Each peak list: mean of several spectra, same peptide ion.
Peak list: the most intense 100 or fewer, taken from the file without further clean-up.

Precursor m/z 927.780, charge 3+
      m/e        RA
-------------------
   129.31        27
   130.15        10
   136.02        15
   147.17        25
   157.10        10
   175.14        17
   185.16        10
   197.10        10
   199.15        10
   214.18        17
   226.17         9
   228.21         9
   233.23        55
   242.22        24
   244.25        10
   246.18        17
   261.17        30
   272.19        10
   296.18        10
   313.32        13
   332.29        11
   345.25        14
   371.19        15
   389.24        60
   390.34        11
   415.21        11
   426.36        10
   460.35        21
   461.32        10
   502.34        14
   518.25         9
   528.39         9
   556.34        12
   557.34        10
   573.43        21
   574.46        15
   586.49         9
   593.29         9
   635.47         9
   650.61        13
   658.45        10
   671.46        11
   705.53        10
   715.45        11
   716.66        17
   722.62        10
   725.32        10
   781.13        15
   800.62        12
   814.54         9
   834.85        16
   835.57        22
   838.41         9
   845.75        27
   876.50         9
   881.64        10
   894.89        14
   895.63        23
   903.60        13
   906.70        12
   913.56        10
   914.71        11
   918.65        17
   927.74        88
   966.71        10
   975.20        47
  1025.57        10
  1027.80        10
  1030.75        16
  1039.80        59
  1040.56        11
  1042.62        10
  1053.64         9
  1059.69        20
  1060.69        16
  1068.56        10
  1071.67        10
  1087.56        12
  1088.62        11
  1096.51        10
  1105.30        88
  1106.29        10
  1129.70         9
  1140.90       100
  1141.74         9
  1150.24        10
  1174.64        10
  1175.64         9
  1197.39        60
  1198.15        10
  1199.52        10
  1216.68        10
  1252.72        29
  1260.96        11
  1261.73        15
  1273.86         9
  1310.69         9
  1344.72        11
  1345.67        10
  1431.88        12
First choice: FIQLAMEC(cam)VEESAVDRPTMNDVVK (confidence 0.99)
Modified residues: carbamidomethylation on C8
Bond coverage: 18 of 23
Fragment ions: 147.17 is y1, 246.18 is y2, 345.25 is y3, 460.35 is y4, 705.53 is y6, 903.60 is y8, 1059.69 is y9, 1174.64 is y10, 1344.72 is y12, 716.66 is y13++, 781.13 is y14++, 845.75 is y15++, 975.20 is y17++, 1039.80 is y18++, 1105.30 is y19++, 1140.90 is y20++, 1197.39 is y21++, 261.17 is b2, 389.24 is b3, 502.34 is b4, 573.43 is b5, 228.21 is y2-H2O, 1042.62 is y9-NH3, 233.23 is a2, 556.34 is b5-NH3 or y5-H2O, 390.34 is b3 13C, 1060.69 is y9 13C, 1345.67 is y12 13C

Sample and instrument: Derived from Zea mays. For these spectra the fragmentation method was HCD. Fragment m/z values are accurate only to about 0.5.